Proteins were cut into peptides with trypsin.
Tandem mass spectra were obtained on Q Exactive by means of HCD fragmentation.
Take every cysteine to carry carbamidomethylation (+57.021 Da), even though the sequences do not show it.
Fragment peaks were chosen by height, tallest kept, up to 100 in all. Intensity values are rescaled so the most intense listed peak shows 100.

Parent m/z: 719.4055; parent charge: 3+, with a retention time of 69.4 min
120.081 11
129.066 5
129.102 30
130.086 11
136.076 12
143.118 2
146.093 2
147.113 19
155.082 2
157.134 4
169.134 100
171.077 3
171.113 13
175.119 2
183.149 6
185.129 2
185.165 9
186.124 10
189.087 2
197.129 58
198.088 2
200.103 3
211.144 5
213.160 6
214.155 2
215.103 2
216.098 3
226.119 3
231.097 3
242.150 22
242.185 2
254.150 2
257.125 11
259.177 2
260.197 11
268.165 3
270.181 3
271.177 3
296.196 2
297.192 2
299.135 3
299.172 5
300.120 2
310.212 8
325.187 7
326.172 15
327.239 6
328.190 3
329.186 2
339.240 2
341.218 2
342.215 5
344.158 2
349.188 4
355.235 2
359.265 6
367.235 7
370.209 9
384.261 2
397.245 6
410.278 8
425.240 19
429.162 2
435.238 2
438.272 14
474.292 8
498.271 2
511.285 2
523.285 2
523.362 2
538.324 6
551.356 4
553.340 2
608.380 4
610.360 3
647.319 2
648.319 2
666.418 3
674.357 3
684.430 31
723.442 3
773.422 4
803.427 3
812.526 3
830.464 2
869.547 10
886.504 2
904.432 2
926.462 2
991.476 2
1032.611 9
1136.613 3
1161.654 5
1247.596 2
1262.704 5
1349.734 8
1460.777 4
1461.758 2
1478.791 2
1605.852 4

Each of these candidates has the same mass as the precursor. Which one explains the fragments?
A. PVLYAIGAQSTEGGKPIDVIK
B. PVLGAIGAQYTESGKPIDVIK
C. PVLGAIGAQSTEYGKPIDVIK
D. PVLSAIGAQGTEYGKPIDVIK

C: PVLGAIGAQSTEYGKPIDVIK.

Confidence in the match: confident
Interpreted peaks:
ion	m/z
internal-GA	129.066
y1-H2O	129.102
y1-NH3	130.086
imm(Y)	136.076
internal-LG-CO	143.118
y1	147.113
internal-AI-CO	157.134
a2	169.134
internal-ST-H2O	171.077
internal-LG	171.113
internal-PI-CO	183.149
internal-AI	185.129
internal-VL-CO	185.165
internal-GK	186.124
internal-ST	189.087
b2	197.129
internal-QS-H2O	198.088
internal-AQ	200.103
internal-PI	211.144
internal-VL	213.160
internal-DV	215.103
internal-QS	216.098
internal-TE	231.097
internal-LGA	242.150
y2-H2O	242.185
internal-GAQ	257.125
y2	260.197
internal-VLG	270.181
internal-GAIG	299.172
b3	310.212
internal-PID	326.172
internal-IDV	328.190
a4	339.240
internal-VLGA	341.218
internal-GAQS	344.158
internal-YGK	349.188
internal-LGAI	355.235
y3	359.265
b4	367.235
internal-IGAQ	370.209
a5	410.278
internal-PIDV	425.240
b5	438.272
y4	474.292
a6	523.362
internal-PIDVI	538.324
b6	551.356
b7	608.380
y6-H2O	666.418
y6	684.430
y15++	803.427
y7	812.526
y8	869.547
y9	1032.611
y10	1161.654
y11	1262.704
y12	1349.734
y13-NH3	1460.777
y15	1605.852